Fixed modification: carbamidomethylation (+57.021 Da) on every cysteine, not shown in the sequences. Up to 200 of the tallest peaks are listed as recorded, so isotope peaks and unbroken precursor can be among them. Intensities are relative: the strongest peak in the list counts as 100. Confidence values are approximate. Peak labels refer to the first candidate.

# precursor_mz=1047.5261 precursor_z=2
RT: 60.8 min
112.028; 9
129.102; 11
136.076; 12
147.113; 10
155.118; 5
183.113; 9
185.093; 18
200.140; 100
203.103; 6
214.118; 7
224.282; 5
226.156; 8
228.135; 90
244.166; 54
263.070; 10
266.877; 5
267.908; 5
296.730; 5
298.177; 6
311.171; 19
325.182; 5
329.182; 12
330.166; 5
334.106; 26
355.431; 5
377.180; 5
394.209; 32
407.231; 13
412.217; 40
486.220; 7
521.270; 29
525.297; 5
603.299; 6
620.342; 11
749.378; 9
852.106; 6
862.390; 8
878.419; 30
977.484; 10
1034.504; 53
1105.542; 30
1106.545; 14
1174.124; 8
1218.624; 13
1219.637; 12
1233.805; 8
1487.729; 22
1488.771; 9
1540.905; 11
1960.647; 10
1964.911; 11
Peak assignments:
- 147.113: y1
- 244.166: y2
- 407.231: y3
- 521.270: y4
- 620.342: y5
- 749.378: y6
- 878.419: y7
- 977.484: y8
- 1034.504: y9
- 1105.542: y10
- 1218.624: y11
- 228.135: b2
- 329.182: b3
- 129.102: y1-H2O
- 226.156: y2-H2O
- 1487.729: y14-CH4SO
- 311.171: b3-H2O
- 412.217: b4-H2O
- 525.297: b5-H2O
- 200.140: a2
- 185.093: internal TT-H2O
- 203.103: internal TT
- 214.118: internal VN
- 263.070: internal DM[+15.9949]
- 330.166: internal TID
- 334.106: internal DM[+15.9949]A
- 377.180: internal VNY
- 136.076: immonium Y
- 1106.545: y10 isotope
- 1219.637: y11 isotope
Leading candidate: NITTIDM[+15.9949]ALAGVEEVNYPK
P(correct): 99%
Other possibilities: nothing close
PTMs: oxidation on M7; Elemental formula: C91H148N22O32S; Calculated monoisotopic mass: 2093.0351 Da; Precursor mass error: +1.2 ppm; Matched intensity: 80%; Cleavages seen: 13 of 18; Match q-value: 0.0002; Neutral mass: 2093.038 Da; Residues the ladder does not order: N1-I2, T4-A8

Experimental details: Sample conditions: organism: Treponema pedis; material: cell pellet. The digesting enzyme was trypsin. The mass spectrometer used for acquisition was Q Exactive.